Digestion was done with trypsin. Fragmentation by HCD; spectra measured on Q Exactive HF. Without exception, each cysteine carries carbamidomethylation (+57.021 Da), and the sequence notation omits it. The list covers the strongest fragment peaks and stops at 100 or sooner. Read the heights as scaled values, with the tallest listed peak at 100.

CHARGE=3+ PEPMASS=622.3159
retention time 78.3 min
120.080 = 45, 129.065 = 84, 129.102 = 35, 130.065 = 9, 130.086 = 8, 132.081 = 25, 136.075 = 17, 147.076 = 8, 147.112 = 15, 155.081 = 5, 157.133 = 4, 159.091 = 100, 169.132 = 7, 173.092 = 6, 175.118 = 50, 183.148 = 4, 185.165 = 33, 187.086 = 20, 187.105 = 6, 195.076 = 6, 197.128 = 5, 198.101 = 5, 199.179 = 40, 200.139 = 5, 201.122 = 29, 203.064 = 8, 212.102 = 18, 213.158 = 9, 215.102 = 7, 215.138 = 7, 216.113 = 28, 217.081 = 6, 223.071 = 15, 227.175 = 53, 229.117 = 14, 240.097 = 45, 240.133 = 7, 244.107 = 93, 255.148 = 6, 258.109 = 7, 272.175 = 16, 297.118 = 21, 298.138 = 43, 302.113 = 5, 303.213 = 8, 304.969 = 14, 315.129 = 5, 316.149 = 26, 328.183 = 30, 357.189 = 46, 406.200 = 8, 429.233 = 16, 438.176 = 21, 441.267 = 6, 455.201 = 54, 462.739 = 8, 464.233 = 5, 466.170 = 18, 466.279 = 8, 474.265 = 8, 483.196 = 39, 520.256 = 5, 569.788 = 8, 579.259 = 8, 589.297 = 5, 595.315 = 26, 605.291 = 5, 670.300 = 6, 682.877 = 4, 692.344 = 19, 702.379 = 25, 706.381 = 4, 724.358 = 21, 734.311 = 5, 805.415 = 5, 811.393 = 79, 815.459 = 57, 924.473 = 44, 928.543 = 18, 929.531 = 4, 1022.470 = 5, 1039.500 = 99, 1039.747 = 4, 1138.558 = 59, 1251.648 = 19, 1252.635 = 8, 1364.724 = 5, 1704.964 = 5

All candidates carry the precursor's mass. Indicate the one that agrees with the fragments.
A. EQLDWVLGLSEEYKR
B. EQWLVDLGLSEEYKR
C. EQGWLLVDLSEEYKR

Chosen: C (EQGWLLVDLSEEYKR). A count of matched b and y ions gives 10 for A, 10 for B and 18 for C.

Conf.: 99%
Assignments: imm Y (136.08), imm W (159.09), y1 (175.12), b2-H2O (240.10), b2 (258.11), b3-H2O (297.12), y2 (303.21), b3 (315.13), int(LVD) (328.18), int(GWL) (357.19), y6 2+ (406.20), int(LLVD) (441.27), y7 2+ (462.74), y3 (466.28), b4-H2O (483.20), y8 2+ (520.26), y9 2+ (569.79), y4 (595.32), y11 2+ (682.88), y5 (724.36), y6 (811.39), y7 (924.47), y8-NH3 (1022.47), y8 (1039.50), y9 (1138.56), y10 (1251.65), b11-H2O (1252.64), y11 (1364.72)
Likely co-fragmented peptide: DSLIIIDELGR (2+, m/z 622.34): b2 (203.06), b3 (316.15), b4 (429.23), y4 (474.27), y6 (702.38), y7 (815.46), y8 (928.54)